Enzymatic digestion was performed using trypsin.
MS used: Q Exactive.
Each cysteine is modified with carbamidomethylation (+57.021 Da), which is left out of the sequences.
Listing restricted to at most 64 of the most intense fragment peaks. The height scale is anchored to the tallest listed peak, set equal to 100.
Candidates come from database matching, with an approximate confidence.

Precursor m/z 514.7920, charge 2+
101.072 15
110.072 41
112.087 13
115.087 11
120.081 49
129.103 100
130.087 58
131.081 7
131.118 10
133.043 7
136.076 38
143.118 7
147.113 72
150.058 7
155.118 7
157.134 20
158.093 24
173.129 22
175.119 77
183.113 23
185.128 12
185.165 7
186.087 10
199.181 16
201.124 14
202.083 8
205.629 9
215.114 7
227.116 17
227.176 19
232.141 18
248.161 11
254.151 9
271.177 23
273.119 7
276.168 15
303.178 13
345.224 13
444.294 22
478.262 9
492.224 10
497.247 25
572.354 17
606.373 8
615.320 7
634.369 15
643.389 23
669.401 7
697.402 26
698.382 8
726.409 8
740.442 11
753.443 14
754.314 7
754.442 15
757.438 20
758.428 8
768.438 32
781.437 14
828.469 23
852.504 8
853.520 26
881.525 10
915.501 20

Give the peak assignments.
175.119: y1, 158.093: y1-NH3, 828.469: y8, 643.389: y6, 183.113: b2-H2O, 444.294: y4, 173.129: a2, 915.501: y9, 757.438: y7, 232.141: y2, 572.354: y5, 101.072: immonium Q, 201.124: b2, 112.087: immonium R-NH3, 345.224: y3, 254.151: b3-H2O, 215.114: y2-NH3, 273.119: int. SAN

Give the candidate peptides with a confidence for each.
  LSANAQVIGR | 90%

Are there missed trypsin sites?
There are none.